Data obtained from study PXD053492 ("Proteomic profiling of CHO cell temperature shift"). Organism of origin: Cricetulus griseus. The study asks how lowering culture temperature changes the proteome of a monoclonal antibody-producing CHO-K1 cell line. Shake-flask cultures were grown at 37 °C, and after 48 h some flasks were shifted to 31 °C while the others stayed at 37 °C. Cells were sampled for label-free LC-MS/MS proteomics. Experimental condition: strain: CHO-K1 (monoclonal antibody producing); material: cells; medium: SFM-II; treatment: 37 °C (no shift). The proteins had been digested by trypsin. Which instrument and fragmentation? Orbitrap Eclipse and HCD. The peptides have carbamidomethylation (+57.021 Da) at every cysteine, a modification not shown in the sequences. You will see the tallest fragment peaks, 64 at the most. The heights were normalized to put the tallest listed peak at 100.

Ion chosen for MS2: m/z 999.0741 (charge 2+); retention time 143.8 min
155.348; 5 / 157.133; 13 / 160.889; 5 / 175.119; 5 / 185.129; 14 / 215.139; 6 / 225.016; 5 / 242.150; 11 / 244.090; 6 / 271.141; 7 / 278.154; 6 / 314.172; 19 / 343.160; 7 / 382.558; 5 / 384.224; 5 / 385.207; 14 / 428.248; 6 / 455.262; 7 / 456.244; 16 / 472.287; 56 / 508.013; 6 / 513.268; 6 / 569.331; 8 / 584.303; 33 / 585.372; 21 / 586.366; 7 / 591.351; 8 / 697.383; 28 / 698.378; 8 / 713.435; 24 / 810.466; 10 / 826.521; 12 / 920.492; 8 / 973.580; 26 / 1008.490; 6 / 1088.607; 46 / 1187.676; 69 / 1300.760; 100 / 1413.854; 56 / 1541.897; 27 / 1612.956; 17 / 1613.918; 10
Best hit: ALEAAQIIVDFLQLPLSR [secure]
Modifications: none
Chemical formula: C92H153N23O26
Calculated mass: 1996.1357 Da
Error: -1.0 ppm
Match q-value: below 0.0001
Organism: Cricetulus griseus
Measured neutral mass: 1996.134 Da
Order not shown by the fragments: A1-L2, P15-S17
Fragment assignments: y(11) 1300.760, y(10) 1187.676, y(12) 1413.854, y(4) 472.287, y(9) 1088.607, b(6) 584.303, b(7) 697.383, y(13) 1541.897, y(8) 973.580, y(6) 713.435, y(5) 585.372, b(3) 314.172, y(14) 1612.956, b(5) 456.244, b(2) 185.129, b(4) 385.207, a(2) 157.133, y(7) 826.521, int QI 242.150, b(8) 810.466, y(4)-NH3 455.262, int AAQ 271.141, a(5) 428.248, int AAQI 384.224, y(1) 175.119